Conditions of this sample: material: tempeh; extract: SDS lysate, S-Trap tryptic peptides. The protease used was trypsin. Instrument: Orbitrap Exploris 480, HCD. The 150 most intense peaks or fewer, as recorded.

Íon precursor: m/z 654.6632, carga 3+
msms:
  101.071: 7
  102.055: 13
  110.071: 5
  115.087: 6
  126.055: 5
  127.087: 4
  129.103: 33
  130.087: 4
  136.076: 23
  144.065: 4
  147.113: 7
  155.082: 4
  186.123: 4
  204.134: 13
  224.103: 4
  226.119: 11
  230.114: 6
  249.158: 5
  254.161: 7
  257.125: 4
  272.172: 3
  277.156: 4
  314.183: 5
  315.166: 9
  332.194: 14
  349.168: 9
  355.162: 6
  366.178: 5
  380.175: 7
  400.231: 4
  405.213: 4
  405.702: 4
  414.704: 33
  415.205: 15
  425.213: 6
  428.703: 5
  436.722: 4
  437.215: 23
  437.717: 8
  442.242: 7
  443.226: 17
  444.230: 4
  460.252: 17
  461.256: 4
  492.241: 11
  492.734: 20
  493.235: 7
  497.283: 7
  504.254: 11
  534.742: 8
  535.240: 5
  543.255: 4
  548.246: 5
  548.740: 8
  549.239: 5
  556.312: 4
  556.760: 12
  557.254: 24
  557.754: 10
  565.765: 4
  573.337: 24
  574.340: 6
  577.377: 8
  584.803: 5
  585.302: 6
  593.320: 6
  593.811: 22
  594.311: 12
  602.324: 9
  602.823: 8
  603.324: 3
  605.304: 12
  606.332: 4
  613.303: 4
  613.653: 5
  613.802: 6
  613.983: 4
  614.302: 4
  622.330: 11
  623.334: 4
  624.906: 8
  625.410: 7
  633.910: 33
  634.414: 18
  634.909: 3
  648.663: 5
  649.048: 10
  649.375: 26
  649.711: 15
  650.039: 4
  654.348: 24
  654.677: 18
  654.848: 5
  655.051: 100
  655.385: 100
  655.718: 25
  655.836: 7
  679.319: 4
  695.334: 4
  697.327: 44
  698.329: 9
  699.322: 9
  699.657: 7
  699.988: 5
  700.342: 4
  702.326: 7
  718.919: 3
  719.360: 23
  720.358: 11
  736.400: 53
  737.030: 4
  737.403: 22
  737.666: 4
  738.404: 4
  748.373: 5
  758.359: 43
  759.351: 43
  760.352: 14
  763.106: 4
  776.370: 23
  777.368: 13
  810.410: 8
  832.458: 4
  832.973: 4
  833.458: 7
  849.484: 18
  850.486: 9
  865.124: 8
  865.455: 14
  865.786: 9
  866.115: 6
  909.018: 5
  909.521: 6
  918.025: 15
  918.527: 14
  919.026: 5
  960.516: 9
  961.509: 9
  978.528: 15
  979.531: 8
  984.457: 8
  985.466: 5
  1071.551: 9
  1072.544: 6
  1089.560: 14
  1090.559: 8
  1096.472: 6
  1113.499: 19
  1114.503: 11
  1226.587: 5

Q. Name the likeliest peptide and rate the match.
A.
1. RPSYTNGPQ[Ammonia-loss]EIYIQQGK [fairly high, 85%]

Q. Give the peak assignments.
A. 147.113 y1, 204.134 y2, 332.194 y3, 460.252 y4, 573.337 y5, 736.400 y6, 849.484 y7, 978.528 y8, 1089.560 y9, 593.811 y10++, 254.161 b2, 504.254 b4, 605.304 b5, 776.370 b7, 437.215 b8++, 984.457 b9, 492.734 b9++, 1113.499 b10, 557.254 b10++, 1226.587 b11, 695.334 b12++, 129.103 y1-H2O, 130.087 y1-NH3, 186.123 y2-H2O, 314.183 y3-H2O, 315.166 y3-NH3, 442.242 y4-H2O, 443.226 y4-NH3, 556.312 y5-NH3, 832.458 y7-NH3, 960.516 y8-H2O, 961.509 y8-NH3, 1071.551 y9-H2O, 584.803 y10-H2O++, 585.302 y10-NH3++, 702.326 b6-NH3, 758.359 b7-H2O, 759.351 b7-NH3, 380.175 b7-NH3++, 428.703 b8-NH3++, 1096.472 b10-NH3, 548.246 b10-H2O++, 548.740 b10-NH3++, 748.373 a7, 648.663 precursor-H2O+++, 127.087 internal GP-CO, 155.082 internal GP, 257.125 internal QQ, 277.156 internal IY, 405.213 internal YIQ, 101.071 immonium Q, 102.055 immonium E, 136.076 immonium Y, 437.717 b8++ isotope, 444.230 y4-NH3 isotope, 461.256 y4 isotope, 493.235 b9++ isotope, 549.239 b10-NH3++ isotope, 557.754 b10++ isotope, 574.340 y5 isotope, 594.311 y10++ isotope, 737.403 y6 isotope, 738.404 y6 2nd isotope, 760.352 b7-NH3 isotope, 777.368 b7 isotope, 850.486 y7 isotope, 979.531 y8 isotope, 985.466 b9 isotope, 1090.559 y9 isotope, 1114.503 b10 isotope

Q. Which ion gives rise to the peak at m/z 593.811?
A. At m/z 593.811: y10++, corresponding to the last 10 residues (PQEIYIQQGK), charge 2+.

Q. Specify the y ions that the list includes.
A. y1, y2, y3, y4, y5, y6, y7, y8, y9 and y10.

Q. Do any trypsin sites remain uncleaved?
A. None.